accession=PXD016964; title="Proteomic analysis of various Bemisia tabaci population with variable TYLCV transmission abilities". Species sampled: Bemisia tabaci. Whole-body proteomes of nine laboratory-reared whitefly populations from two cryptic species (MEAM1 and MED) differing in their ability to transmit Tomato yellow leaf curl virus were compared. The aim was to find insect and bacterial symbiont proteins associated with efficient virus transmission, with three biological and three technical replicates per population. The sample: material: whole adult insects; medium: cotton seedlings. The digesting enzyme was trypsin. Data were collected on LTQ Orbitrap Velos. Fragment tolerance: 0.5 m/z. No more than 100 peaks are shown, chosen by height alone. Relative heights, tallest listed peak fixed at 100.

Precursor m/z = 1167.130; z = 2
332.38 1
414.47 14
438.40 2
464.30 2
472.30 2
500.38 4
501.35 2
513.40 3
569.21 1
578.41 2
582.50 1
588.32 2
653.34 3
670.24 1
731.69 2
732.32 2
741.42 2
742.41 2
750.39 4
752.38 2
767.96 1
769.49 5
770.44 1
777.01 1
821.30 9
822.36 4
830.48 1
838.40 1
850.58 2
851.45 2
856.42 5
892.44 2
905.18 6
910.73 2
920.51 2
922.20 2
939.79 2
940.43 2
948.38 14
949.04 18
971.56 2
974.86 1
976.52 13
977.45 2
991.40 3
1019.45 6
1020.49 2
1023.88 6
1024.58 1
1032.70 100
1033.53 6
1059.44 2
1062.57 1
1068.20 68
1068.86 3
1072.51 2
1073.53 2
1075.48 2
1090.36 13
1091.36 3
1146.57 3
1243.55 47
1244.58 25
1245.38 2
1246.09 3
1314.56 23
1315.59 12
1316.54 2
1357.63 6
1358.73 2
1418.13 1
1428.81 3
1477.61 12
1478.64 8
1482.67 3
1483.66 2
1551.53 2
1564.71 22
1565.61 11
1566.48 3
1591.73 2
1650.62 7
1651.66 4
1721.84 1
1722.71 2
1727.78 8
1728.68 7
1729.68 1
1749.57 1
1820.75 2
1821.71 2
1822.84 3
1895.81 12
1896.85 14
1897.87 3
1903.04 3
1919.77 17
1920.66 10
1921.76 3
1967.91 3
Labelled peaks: 856.42 b9; 948.38 y19 2+; 976.52 y10; 977.45 y10 isotope; 991.40 a10; 1019.45 b10; 1020.49 b10 isotope; 1032.70 y21 2+; 1068.20 y22 2+; 1072.51 b11-H2O; 1073.53 b11-H2O isotope; 1075.48 y11; 1090.36 b11; 1091.36 b11 isotope; 1146.57 y12; 1243.55 y13; 1244.58 y13 isotope; 1314.56 y14; 1315.59 y14 isotope; 1357.63 b14; 1358.73 b14 isotope; 1477.61 y15; 1478.64 y15 isotope; 1564.71 y16; 1565.61 y16 isotope; 1650.62 a17; 1727.78 y17; 1728.68 y17 isotope; 1820.75 b19; 1821.71 b19 isotope; 1895.81 y19; 1896.85 y19 isotope; 1919.77 b20; 1920.66 b20 isotope
Leading candidate: VVAPAPAYSYAPAVAYSAAVPAVK
Match confidence: near certain, 99%
Close rivals: n/a
Calculated monoisotopic mass: 2332.2467 Da
Cleavages seen: 13 of 23
Order taken from the database: P4-A5, P6-A7, A15-A19, P21-K24